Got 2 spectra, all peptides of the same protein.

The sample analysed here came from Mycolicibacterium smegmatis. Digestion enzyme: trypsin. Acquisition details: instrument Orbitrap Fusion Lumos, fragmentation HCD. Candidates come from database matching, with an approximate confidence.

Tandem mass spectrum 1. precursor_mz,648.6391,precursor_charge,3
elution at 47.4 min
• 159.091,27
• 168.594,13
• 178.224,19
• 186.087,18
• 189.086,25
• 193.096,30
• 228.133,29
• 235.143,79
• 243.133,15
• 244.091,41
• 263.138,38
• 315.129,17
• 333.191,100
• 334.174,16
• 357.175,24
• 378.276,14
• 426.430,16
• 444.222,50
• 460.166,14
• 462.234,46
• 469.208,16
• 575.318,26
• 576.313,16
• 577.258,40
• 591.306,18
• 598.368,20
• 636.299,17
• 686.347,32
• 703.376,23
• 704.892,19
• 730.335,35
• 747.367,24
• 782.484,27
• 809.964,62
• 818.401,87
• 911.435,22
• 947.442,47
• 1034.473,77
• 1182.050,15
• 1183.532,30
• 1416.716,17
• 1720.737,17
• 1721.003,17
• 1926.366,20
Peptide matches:
#1 YVANELGYSEDQIEWK (confidence 99%)
Assignments: 159.09 imm. W, 186.09 int AN, 235.14 a2, 243.13 int EL, 244.09 int NE, 263.14 b2, 315.13 int ANE, 333.19 y2, 334.17 b3, 357.18 int NEL, 444.22 y3-H2O, 460.17 int SEDQ, 462.23 y3, 575.32 y4, 577.26 b5, 686.35 y5-NH3, 703.38 y5, 730.34 b7-NH3, 747.37 b7, 818.40 y6, 947.44 y7, 1034.47 y8

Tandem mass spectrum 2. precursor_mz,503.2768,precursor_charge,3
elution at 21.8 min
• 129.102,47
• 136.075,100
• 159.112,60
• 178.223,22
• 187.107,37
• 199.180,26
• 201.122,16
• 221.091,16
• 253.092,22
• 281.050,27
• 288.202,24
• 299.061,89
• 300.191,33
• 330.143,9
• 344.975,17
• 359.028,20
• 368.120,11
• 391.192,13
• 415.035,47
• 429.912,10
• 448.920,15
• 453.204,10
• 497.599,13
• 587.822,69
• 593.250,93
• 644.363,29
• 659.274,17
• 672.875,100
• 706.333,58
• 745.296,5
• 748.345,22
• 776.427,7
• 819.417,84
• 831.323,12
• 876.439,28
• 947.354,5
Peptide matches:
#1 YGIGLKKDDTELR (confidence 99%)
Assignments: 136.08 imm. Y, 221.09 b2, 288.20 y2, 391.19 b4, 429.91 y11+++, 448.92 y12+++, 497.60 parent-NH3+++, 587.82 y10++, 644.36 y11++, 672.88 y12++, 748.35 y6, 876.44 y7
Likely interfering peptide: SVLISDSER (2+, m/z 503.26): 187.11 b2, 300.19 b3, 593.25 y5, 706.33 y6, 819.42 y7

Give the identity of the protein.
Glutamate binding protein (MSMEG_2727, A0QVX3).

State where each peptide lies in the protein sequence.
YVANELGYSEDQIEWK (67-82), YGIGLKKDDTELR (221-233).

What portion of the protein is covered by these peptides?
They cover 29 of 273 residues (11%).